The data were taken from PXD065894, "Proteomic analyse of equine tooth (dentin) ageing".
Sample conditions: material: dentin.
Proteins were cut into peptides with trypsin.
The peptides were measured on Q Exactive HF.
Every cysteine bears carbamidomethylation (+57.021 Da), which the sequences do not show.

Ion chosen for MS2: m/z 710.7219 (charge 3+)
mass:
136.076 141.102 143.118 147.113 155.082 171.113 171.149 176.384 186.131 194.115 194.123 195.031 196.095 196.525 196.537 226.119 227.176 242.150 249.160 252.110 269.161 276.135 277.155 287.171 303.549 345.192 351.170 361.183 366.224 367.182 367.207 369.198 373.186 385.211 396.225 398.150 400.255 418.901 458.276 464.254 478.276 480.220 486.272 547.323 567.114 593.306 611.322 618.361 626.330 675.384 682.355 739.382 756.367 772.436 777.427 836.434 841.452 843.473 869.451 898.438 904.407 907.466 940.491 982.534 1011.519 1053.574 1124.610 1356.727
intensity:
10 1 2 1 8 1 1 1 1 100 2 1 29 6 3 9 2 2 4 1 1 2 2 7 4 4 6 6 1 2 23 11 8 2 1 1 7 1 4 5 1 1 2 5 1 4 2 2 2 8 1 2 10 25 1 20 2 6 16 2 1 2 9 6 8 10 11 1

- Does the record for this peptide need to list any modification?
  Yes. What should be reported: oxidation on M19.

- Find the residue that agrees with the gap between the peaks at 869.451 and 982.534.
  The residue mass of leucine or isoleucine (L/I) is 113.084, which matches the gap of 113.083.

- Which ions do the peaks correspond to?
  147.113 [y1 +K]; 351.170 [y3 +GM[Oxidation]]; 464.254 [y4 +L]; 611.322 [y5 +F]; 682.355 [y6 +A]; 739.382 [y7 +G]; 836.434 [y8 +P]; 907.466 [y9 +A]; 277.155 [b2 +LY]; 756.367 [b6]; 869.451 [b7 +L]; 982.534 [b8 +I]; 1053.574 [b9 +A]; 1124.610 [b10 +A]; 287.171 [y3-CH4SO]; 400.255 [y4-CH4SO]; 547.323 [y5-CH4SO]; 618.361 [y6-CH4SO]; 675.384 [y7-CH4SO]; 772.436 [y8-CH4SO]; 843.473 [y9-CH4SO]; 249.160 [a2]; 841.452 [a7]; 226.119 [internal APG]; 242.150 [internal AAV]; 276.135 [internal GAF]; 373.186 [internal PGAF]; 478.276 [internal HNLI]; 480.220 [internal LDHN]; 486.272 [internal PGAFL]; 136.076 [Y immonium]

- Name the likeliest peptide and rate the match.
  LYLDHNLIAAVAPGAFLGM[Oxidation]K - near certain, 99%

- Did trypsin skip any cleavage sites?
  None.

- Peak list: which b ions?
  b2, b6, b7, b8, b9 and b10.

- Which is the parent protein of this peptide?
  Insulin-like growth factor-binding protein complex acid labile subunit (IGFALS, A0A3Q2LBE4), residues 485 to 504.